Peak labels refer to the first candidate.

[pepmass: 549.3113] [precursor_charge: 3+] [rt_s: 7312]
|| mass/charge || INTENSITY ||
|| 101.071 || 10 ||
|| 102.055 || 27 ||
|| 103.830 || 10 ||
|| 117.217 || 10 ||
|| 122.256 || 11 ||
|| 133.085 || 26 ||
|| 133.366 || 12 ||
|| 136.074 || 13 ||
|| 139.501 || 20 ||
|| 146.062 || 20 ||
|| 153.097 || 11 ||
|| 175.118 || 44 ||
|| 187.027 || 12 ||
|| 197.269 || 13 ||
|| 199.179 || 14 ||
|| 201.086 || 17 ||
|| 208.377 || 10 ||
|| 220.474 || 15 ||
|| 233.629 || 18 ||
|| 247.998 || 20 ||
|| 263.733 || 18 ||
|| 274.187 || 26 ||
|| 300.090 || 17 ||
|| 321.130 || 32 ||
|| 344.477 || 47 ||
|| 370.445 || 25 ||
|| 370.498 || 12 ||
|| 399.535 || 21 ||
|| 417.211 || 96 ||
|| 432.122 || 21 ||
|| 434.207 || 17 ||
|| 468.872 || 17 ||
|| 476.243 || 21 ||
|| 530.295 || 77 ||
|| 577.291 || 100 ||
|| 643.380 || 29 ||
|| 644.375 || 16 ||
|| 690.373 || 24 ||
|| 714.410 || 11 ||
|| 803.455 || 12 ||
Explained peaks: y5 577.291 | b3 417.211 | b4 530.295 | y1 175.118 | b5 643.380 | E immonium 102.055 | y2 274.187 | y6 690.373 | y4 476.243 | AE internal 201.086 | Y immonium 136.074 | y7 803.455 | b6 714.410 | Q immonium 101.071
What it could be:
* [Delta:H(2)C(2)]-VYQLLAELITSDVR	90%
Modifications: an acetaldehyde adduct on the N-terminus
Matched intensity: 52%
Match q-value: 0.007
Measured neutral mass: 1644.912 Da
Residues the ladder does not order: V1-Q3, S11-D12

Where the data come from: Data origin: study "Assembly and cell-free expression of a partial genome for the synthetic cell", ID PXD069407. Sample conditions: material: cell-free expression reaction (PURE system); time: 16 h at 37 °C; extract: tryptic digest. Proteolytic enzyme: trypsin. The instrument was Q Exactive.